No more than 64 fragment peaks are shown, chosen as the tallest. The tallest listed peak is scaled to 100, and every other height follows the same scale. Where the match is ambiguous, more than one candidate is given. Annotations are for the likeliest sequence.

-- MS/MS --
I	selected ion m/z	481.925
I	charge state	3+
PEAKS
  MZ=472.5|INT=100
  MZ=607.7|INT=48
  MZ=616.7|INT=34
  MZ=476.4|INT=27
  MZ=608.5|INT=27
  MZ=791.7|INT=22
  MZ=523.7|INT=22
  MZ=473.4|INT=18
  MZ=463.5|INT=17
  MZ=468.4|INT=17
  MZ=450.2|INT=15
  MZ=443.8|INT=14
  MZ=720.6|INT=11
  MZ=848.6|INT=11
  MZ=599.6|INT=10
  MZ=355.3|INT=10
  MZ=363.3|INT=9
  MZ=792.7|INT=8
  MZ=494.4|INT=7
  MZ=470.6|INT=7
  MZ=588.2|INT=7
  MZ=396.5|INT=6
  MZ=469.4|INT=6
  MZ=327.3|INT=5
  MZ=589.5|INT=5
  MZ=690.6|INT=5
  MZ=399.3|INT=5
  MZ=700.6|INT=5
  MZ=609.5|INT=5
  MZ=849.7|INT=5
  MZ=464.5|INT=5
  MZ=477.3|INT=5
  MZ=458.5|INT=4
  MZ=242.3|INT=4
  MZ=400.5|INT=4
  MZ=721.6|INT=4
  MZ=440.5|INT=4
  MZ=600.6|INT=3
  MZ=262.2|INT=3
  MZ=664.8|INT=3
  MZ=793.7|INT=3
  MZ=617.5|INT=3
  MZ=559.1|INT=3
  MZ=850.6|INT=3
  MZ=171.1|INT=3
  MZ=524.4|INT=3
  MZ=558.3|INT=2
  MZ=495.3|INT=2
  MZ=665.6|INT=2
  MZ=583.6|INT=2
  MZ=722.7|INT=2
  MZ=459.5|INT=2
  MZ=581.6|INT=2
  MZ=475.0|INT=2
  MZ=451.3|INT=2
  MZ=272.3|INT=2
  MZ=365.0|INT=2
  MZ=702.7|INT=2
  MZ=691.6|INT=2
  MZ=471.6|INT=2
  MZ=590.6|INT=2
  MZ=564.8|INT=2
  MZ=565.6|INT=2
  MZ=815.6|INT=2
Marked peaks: 607.7 -> y11-H2O++ or y11-NH3++, 616.7 -> y11++, 523.7 -> y9++, 443.8 -> y12+++, 399.3 -> b4, 664.8 -> y12++
Call: DPGEFVASLQKPR (confidence 95%)
Elemental formula: C64H102N18O20; Monoisotopic mass: 1442.7518 Da; Intensity explained: 22%; Bond coverage: 3 of 12; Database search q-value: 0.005; Protein: 6-phosphogluconate dehydrogenase, decarboxylating (SELMODRAFT_168478, D8R545); Residues: 65-77; Organism: Selaginella moellendorffii; Residues the ladder does not order: G3-E4, F5-R13

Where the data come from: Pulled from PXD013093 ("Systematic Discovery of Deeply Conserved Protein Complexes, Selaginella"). Sample origin: Selaginella moellendorffii. Co-fractionation mass spectrometry of a native protein extract from the spike moss Selaginella moellendorffii to discover conserved protein complexes. One extract from green tissue was separated by size exclusion chromatography and by a triple-column ion exchange series, and each fraction was analysed by LC-MS/MS. Sample conditions: run type: fraction series; material: green tissue; extract: native protein extract, size exclusion chromatography; fraction: SEC fraction 23. Digestion: trypsin. These spectra were measured on Orbitrap Fusion Lumos. Fragment tolerance: 0.5 m/z.